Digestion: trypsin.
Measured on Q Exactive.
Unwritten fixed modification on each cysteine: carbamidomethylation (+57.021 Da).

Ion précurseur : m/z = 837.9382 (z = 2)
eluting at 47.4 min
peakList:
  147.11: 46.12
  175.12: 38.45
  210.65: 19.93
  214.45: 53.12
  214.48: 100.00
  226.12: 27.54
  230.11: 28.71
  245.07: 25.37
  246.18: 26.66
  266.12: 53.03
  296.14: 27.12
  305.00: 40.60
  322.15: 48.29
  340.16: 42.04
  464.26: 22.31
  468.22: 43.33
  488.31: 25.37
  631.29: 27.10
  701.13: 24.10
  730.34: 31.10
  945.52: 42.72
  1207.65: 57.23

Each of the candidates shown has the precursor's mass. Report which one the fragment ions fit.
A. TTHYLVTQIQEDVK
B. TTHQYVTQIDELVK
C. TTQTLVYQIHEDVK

B
Matched b and y ion counts: 3 for A, 8 for B and 2 for C.

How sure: very strong, 99%
Peaks accounted for: 147.11 y1; 230.11 internal TQ; 246.18 y2; 266.12 internal HQ; 322.15 b3-H2O; 340.16 b3; 464.26 y8-H2O²⁺; 468.22 b4; 488.31 y4; 631.29 b5; 945.52 y8; 1207.65 y10